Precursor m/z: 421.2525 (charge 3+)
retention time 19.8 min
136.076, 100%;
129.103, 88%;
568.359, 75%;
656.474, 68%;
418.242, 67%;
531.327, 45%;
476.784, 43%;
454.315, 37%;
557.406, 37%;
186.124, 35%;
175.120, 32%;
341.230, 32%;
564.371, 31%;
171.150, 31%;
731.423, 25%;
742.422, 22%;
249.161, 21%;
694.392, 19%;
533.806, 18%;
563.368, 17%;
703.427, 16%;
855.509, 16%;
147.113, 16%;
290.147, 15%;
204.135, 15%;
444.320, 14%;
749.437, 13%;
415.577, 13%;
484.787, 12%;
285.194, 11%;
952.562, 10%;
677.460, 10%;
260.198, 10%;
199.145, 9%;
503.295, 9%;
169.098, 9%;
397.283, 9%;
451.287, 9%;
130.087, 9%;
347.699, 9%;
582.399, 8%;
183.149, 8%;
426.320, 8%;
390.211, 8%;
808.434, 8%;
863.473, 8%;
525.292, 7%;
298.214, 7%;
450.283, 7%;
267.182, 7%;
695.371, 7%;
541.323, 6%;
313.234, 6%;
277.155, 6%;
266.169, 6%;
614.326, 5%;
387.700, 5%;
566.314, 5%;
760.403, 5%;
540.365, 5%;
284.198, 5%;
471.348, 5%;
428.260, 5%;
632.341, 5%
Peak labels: y(1) +R (175.120), y(2) +D (290.147), y(3) +K (418.242), y(4) +L (531.327), y(4)++ (266.169), y(5) +Y (694.392), y(5)++ (347.699), y(6) +N (808.434), b(3) +RAL (341.230), b(4) +L (454.315), b(5) +N (568.359), b(6) +Y (731.423), a(3) (313.234), a(4) (426.320), a(5) (540.365), a(6) (703.427), precursor-NH3+++ (415.577), int(ALL) (298.214), imm. Y (136.076)
Candidate sequences:
  RALLNYLKDR: 99%
Chemical formula: C56H96N18O15 | Mass error: +4.3 ppm | Intensity explained: 43% | Backbone bonds with an ion: 7 of 9 | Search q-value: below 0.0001 | Stretches of unproven order: R1-L3

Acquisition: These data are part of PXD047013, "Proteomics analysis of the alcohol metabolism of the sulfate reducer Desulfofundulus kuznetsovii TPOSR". In terms of species, the sample is from Desulfofundulus sp. TPOSR. Sample conditions: strain: TPOSR (DSM 110707); genome: GCF_011393055.1; material: cells; treatment: lactate (20 mM) as electron donor; time: mid-exponential phase. enzyme=trypsin. Spectra were acquired by HCD fragmentation; the instrument was Orbitrap Exploris 480.